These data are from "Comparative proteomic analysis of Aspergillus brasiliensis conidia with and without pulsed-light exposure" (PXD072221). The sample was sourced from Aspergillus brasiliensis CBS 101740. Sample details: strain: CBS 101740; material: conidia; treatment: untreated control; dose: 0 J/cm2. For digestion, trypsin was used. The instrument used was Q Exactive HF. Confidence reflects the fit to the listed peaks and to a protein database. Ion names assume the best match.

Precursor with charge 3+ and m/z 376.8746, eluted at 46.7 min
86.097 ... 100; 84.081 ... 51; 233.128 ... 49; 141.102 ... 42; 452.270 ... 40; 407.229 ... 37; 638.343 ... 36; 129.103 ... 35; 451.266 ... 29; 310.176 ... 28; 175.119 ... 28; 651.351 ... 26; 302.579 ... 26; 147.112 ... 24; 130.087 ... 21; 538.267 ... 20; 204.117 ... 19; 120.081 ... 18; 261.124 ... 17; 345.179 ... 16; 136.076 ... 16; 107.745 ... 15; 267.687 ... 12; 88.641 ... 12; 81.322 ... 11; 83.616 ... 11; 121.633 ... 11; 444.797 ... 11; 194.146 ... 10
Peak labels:
84.081: imm. K-NH3
86.097: imm. L/I
120.081: imm. F
129.103: y1-H2O
130.087: y1-NH3
136.076: imm. Y
147.112: y1
204.117: y3++
261.124: b4-NH3++
310.176: y2
345.179: y6-NH3++
407.229: y3
538.267: b4
651.351: b5
Match: KFFDLAPYK - 99%
Modifications: none
Elemental formula: C57H81N11O13
Calculated mass: 1127.6015 Da
Explained intensity: 55%
Bonds covered: 5 of 8
Protein: linoleate 8R-lipoxygenase (ASPBRDRAFT_127895, A0A1L9UH05)
Protein positions: 494-502
Protein's organism: Aspergillus brasiliensis
Measured neutral mass: 1127.602 Da